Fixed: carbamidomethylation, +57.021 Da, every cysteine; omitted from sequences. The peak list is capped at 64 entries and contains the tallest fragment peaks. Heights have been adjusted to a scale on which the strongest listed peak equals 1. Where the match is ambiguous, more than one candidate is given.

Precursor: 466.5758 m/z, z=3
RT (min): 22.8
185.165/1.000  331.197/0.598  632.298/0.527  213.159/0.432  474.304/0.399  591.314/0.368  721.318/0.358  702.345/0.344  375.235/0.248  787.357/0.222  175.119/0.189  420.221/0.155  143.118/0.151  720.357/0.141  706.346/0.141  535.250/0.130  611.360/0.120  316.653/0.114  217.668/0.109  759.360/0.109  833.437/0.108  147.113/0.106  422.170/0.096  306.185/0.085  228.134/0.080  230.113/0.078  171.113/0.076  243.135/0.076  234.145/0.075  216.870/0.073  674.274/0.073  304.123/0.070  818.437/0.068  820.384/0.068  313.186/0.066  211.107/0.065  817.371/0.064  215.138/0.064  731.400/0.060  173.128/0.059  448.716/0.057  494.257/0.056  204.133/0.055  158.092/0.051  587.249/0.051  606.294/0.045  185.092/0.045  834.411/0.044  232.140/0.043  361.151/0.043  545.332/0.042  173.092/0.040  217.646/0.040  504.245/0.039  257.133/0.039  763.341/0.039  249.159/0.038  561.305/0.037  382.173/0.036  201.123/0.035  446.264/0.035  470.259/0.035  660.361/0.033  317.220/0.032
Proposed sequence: AEDRDSLHVSLR (secure, 99%)
Modifications: none; Precursor error: -0.2 ppm; Taxon: Bos taurus; Order not shown by the fragments: A1-S6, S10-L11
Peaks accounted for: y1-NH3 at 158.092 | a2 at 173.092 | y1 at 175.119 | y5++ at 306.185 | y3 at 375.235 | y4 at 474.304 | y5 at 611.360 | b6 at 674.274 | a7 at 759.360 | b7 at 787.357

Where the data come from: Organism(s): Bos taurus. Enzyme: trypsin. How were the spectra acquired? On Q Exactive HF, using HCD.